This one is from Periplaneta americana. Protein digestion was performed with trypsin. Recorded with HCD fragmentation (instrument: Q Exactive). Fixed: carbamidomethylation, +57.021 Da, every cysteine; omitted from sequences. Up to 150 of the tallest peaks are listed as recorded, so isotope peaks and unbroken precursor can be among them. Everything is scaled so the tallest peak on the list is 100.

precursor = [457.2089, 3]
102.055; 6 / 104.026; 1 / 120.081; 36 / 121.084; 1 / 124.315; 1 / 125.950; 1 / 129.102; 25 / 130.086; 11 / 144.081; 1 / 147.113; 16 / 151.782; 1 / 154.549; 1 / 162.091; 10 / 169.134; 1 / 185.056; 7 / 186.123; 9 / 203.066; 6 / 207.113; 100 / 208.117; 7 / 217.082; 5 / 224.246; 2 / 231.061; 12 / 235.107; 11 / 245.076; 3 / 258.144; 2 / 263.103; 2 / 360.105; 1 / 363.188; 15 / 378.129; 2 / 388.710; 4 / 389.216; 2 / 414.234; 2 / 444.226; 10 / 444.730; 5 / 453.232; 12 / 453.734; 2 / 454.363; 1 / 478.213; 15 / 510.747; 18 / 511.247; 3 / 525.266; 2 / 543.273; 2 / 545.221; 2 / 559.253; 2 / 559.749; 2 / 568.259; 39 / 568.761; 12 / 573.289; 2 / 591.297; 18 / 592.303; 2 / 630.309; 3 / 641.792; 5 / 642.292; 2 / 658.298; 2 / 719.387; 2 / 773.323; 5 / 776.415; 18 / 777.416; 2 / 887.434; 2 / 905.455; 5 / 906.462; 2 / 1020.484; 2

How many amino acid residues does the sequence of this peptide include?
The peptide has 12 residues.

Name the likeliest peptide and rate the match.
SFDDEGKIDSEK
How sure: 0.99

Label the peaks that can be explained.
147.113,y1+
363.188,y3+
478.213,y4+
591.297,y5+
719.387,y6+
776.415,y7+
388.710,y7++
905.455,y8+
453.232,y8++
1020.484,y9+
510.747,y9++
568.259,y10++
641.792,y11++
235.107,b2+
129.102,y1-H2O+
130.086,y1-NH3+
258.144,y2-H2O+
573.289,y5-H2O+
444.226,y8-H2O++
559.253,y10-H2O++
559.749,y10-NH3++
207.113,a2+
185.056,internal DS-H2O
186.123,internal GK
203.066,internal DS
217.082,internal SE
231.061,internal DD
245.076,internal DE
263.103,internal FD
360.105,internal DDE
378.129,internal FDD
414.234,internal GKID
102.055,imm. E
120.081,imm. F
121.084,imm. F iso1
208.117,a2+ iso1
444.730,y8-H2O++ iso1
453.734,y8++ iso1
511.247,y9++ iso1
568.761,y10++ iso1
592.303,y5+ iso1
642.292,y11++ iso1
777.416,y7+ iso1
906.462,y8+ iso1

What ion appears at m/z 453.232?
m/z: 453.232 | Ion: y8++ | Description: the last 8 residues (EGKIDSEK), charge 2+